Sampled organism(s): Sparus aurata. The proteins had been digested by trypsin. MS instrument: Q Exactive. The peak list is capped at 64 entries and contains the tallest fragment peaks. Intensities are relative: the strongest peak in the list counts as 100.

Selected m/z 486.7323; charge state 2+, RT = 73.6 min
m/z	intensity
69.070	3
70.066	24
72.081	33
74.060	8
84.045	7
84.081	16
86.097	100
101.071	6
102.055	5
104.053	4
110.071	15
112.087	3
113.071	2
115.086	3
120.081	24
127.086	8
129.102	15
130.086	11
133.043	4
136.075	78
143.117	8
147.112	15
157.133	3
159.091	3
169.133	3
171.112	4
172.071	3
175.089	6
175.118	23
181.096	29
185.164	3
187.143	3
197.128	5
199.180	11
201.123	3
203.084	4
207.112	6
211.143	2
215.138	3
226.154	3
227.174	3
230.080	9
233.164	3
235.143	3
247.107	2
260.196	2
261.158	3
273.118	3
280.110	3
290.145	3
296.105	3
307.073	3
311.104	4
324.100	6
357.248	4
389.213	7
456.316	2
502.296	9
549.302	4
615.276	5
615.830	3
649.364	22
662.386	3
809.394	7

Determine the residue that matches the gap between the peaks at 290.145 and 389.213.
Delta = 99.068; match: valine (V) (residue mass 99.068).

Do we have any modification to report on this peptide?
Yes - carbamidomethylation on C2.

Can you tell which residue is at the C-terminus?
Arginine (R)

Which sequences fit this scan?
YC[Carbamidomethyl]FLVDR [confident, 99%]

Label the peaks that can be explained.
175.12 [y1], 290.15 [y2], 389.21 [y3], 502.30 [y4], 649.36 [y5], 809.39 [y6], 324.10 [b2], 273.12 [y2-NH3], 296.11 [a2], 233.16 [internal FL-CO], 261.16 [internal FL], 72.08 [V immonium], 86.10 [L/I immonium], 112.09 [R-NH3 immonium], 120.08 [F immonium], 133.04 [C(cam) immonium], 136.08 [Y immonium]

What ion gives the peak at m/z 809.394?
The m/z 809.394 peak is y6, meaning the last 6 residues (CFLVDR), charge 1+.

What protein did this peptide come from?
BAR/IMD domain-containing adapter protein 2 (zgc:158689, A0A671XGC8), residues 192 to 198; the same sequence is also encoded elsewhere (other genes: 1).

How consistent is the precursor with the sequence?
The expected m/z is 486.7340, making the error -3.5 ppm.

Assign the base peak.
m/z 86.097: L/I immonium, the immonium ion of leucine or isoleucine.